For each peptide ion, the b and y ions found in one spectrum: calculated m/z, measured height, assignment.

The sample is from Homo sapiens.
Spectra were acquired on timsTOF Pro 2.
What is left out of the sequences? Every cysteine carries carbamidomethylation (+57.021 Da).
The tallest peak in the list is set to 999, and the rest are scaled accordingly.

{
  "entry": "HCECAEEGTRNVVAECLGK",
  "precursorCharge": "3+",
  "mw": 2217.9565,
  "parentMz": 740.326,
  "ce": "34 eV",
  "moz": [298.097, 317.218, 427.139, 477.249, 587.170, 606.292, 652.343, 716.864, 771.825, 776.397, 871.865, 875.466, 951.880, 961.441, 989.508, 1008.422, 1041.456],
  "i": [329, 423, 364, 306, 323, 329, 458, 482, 635, 735, 558, 482, 681, 999, 376, 770, 646],
  "ion": ["b2", "y3", "b3", "y4", "b4", "y5", "y12++", "y13++", "b13++", "y7", "b15++", "y8", "b16++", "y17++", "y9", "b17++", "y18++"]
}

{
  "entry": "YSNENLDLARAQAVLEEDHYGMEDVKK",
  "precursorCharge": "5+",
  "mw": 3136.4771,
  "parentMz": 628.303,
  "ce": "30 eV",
  "moz": [275.208, 374.276, 403.707, 494.188, 553.769, 608.231, 611.282, 618.346, 675.803, 688.334, 721.315, 723.852, 740.325, 749.386, 773.386, 796.867, 806.408, 836.342, 846.401, 881.919, 969.471, 1106.530, 1221.557, 1479.642],
  "i": [428, 610, 58, 558, 856, 798, 675, 636, 811, 474, 337, 396, 999, 389, 772, 753, 422, 454, 772, 558, 493, 272, 169, 564],
  "ion": ["y2", "y3", "y7++", "b4", "y9++", "b5", "y10++", "y5", "y11++", "b12++", "b6", "b13++", "y12++", "y6", "b14++", "y13++", "y7", "b7", "y14++", "y15++", "y8", "y9", "y10", "y12"]
}

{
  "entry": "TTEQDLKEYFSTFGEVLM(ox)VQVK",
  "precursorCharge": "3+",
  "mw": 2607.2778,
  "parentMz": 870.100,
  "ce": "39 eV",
  "moz": [367.217, 460.204, 575.231, 620.344, 628.296, 688.315, 733.428, 816.410, 832.496, 888.902, 938.436, 945.452, 960.992, 961.539, 1018.560, 1068.496, 1075.048, 1108.516, 1118.030, 1139.077, 1165.629, 1231.593, 1255.584, 1266.676, 1342.616, 1443.664],
  "i": [999, 343, 992, 620, 948, 605, 787, 642, 372, 831, 467, 328, 656, 365, 729, 401, 569, 350, 839, 751, 248, 656, 357, 139, 416, 66],
  "ion": ["y6++", "b4", "b5", "y5", "b10++", "b6", "y6", "b7", "y7", "b15++", "b16++", "b8", "y16++", "y8", "y9", "b18++", "y18++", "b9", "b19++", "y19++", "y10", "b21++", "b10", "y11", "b11", "b12"]
}

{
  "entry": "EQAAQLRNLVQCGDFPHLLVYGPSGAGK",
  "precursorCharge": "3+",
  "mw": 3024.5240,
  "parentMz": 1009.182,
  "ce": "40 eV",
  "moz": [332.193, 573.299, 626.344, 721.893, 736.362, 792.383, 982.973, 1039.516, 1061.599, 1096.057],
  "i": [626, 492, 647, 999, 338, 640, 556, 422, 478, 310],
  "ion": ["y4", "y7", "b11++", "y14++", "y8", "b14++", "b17++", "b18++", "y11", "b19++"]
}

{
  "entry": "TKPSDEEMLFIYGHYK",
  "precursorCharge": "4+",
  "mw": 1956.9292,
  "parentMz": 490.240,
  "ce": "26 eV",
  "moz": [504.257, 658.304, 667.320, 780.404, 918.387, 927.472],
  "i": [672, 568, 715, 164, 422, 999],
  "ion": ["y4", "b6", "y5", "y6", "b8", "y7"]
}

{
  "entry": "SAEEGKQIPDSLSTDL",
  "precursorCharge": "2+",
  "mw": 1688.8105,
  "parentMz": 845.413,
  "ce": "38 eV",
  "moz": [288.119, 348.177, 417.162, 435.209, 474.183, 548.293, 602.278, 635.325, 730.337, 750.352, 843.421, 847.404, 940.473, 960.488, 1055.500, 1088.547, 1142.532, 1216.642, 1255.616, 1273.663, 1342.649, 1402.706, 1558.723],
  "i": [243, 314, 398, 797, 236, 287, 358, 351, 321, 233, 985, 999, 223, 203, 310, 310, 182, 84, 378, 230, 236, 230, 189],
  "ion": ["b3", "y3", "b4", "y4", "b5", "y5", "b6", "y6", "b7", "y7", "b8", "y8", "b9", "y9", "b10", "y10", "b11", "y11", "b12", "y12", "b13", "y13", "b15"]
}

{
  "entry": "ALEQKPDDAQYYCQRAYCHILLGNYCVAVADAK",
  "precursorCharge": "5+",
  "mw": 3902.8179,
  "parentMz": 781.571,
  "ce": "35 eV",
  "moz": [218.150, 314.171, 333.177, 404.214, 498.745, 503.282, 548.767, 570.325, 574.320, 584.277, 630.299, 673.388, 697.361, 782.404, 833.419, 897.431, 968.468, 996.482, 1096.527, 1167.546, 1256.063, 1259.590, 1280.630],
  "i": [211, 86, 147, 162, 253, 318, 154, 86, 999, 50, 168, 266, 82, 135, 293, 118, 91, 141, 89, 88, 162, 53, 63],
  "ion": ["y2", "b3", "y3", "y4", "y9++", "y5", "b10++", "b5", "y6", "y11++", "b11++", "y7", "y13++", "b7", "y8", "b8", "b9", "y9", "b10", "y11", "b20++", "b11", "y12"]
}

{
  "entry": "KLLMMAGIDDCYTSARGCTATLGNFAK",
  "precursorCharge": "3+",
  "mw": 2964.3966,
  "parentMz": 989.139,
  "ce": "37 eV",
  "moz": [486.311, 536.283, 617.351, 939.435, 996.949, 1054.462, 1139.515, 1240.554],
  "i": [401, 612, 741, 999, 102, 979, 945, 856],
  "ion": ["b4", "y5", "b5", "y17++", "y18++", "y19++", "y21++", "y23++"]
}

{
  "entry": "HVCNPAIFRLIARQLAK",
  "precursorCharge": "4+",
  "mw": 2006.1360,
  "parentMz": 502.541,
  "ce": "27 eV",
  "moz": [397.165, 511.208, 608.388, 664.930, 679.298, 686.431, 696.882, 700.448, 748.975, 792.382, 799.515, 805.996],
  "i": [300, 452, 518, 999, 197, 341, 485, 350, 518, 304, 308, 440],
  "ion": ["b3", "b4", "y10++", "y11++", "b6", "y6", "b12++", "y12++", "y13++", "b7", "y7", "y14++"]
}

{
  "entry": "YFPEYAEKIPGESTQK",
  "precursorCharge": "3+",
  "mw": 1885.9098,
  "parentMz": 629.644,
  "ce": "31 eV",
  "moz": [311.139, 373.688, 376.219, 463.251, 537.234, 571.282, 592.294, 594.317, 649.315, 675.849, 700.298, 740.370, 746.368, 771.335, 788.896, 859.452, 862.430, 900.377, 987.547, 1116.589, 1141.556, 1187.627, 1350.690, 1479.733],
  "i": [162, 254, 155, 145, 148, 214, 196, 189, 145, 250, 179, 151, 381, 235, 999, 235, 298, 104, 102, 145, 204, 235, 119, 44],
  "ion": ["b2", "y7++", "y3", "y4", "b4", "b9++", "y5", "y11++", "y6", "y12++", "b5", "y13++", "y7", "b6", "y14++", "y8", "y15++", "b7", "y9", "y10", "b9", "y11", "y12", "y13"]
}

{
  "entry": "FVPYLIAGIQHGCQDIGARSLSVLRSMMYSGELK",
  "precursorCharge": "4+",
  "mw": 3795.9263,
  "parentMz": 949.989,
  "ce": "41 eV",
  "moz": [247.144, 260.197, 620.344, 620.348, 804.465, 935.469, 958.437, 1092.555, 1279.630, 1348.159],
  "i": [398, 477, 999, 340, 191, 348, 220, 402, 493, 270],
  "ion": ["b2", "y2", "b5", "b11++", "b7", "b17++", "y8", "b20++", "y23++", "y24++"]
}

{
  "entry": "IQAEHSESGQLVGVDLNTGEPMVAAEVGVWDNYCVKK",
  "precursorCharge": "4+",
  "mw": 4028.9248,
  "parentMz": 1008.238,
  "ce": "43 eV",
  "moz": [242.150, 275.208, 534.241, 534.307, 590.783, 640.318, 666.321, 668.828, 718.362, 775.876, 811.413, 819.901, 832.418, 882.395, 889.439, 934.955, 939.417, 939.963, 968.474, 983.482, 1032.995, 1048.003, 1067.475, 1076.514, 1112.519, 1127.038, 1180.559, 1184.059, 1211.588, 1232.095, 1240.601, 1268.609, 1279.628, 1298.115, 1336.649, 1347.649, 1367.678, 1376.159, 1425.694, 1435.718, 1552.753, 1638.794],
  "i": [377, 377, 838, 273, 645, 457, 165, 999, 423, 665, 269, 311, 473, 238, 127, 522, 219, 542, 415, 507, 438, 411, 269, 699, 411, 577, 446, 392, 211, 311, 369, 265, 292, 423, 300, 373, 258, 519, 350, 211, 142, 304],
  "ion": ["b2", "y2", "b10++", "y4", "b11++", "b12++", "b6", "b13++", "b14++", "b15++", "y6", "y14++", "b16++", "b8", "b17++", "y16++", "b9", "b18++", "b19++", "y17++", "b20++", "y18++", "b10", "y19++", "y8", "y20++", "b11", "y21++", "y9", "b24++", "y22++", "y10", "b12", "y23++", "b13", "y24++", "y11", "y25++", "y26++", "b14", "b30++", "y14"]
}

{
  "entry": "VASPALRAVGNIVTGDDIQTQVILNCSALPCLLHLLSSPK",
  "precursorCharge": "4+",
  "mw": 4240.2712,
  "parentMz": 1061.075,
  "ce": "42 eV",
  "moz": [518.799, 539.319, 575.341, 624.875, 632.858, 675.399, 695.420, 761.423, 781.457, 818.936, 865.525, 875.478, 905.471, 939.508, 962.013, 1018.555, 1036.590, 1054.061, 1068.089, 1149.674, 1182.643, 1216.679, 1246.672, 1248.742, 1264.708, 1349.790, 1377.792, 1446.752, 1497.275],
  "i": [993, 697, 999, 697, 783, 826, 611, 691, 419, 623, 561, 721, 691, 715, 296, 845, 426, 462, 500, 426, 641, 660, 389, 296, 364, 271, 123, 426, 629],
  "ion": ["b11++", "b6", "b12++", "b13++", "y11++", "b14++", "b7", "b16++", "y7", "b17++", "b9", "b18++", "y16++", "b19++", "y17++", "y18++", "b11", "b21++", "y19++", "b12", "y21++", "b24++", "y22++", "b13", "y11", "b14", "y12", "y26++", "y27++"]
}

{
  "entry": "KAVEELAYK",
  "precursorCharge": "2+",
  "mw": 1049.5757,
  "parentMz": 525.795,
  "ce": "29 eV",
  "moz": [310.176, 557.293, 623.340, 741.414, 752.383, 851.451, 904.477, 922.488],
  "i": [752, 816, 770, 999, 614, 467, 944, 843],
  "ion": ["y2", "b5", "y5", "b7", "y6", "y7", "b8", "y8"]
}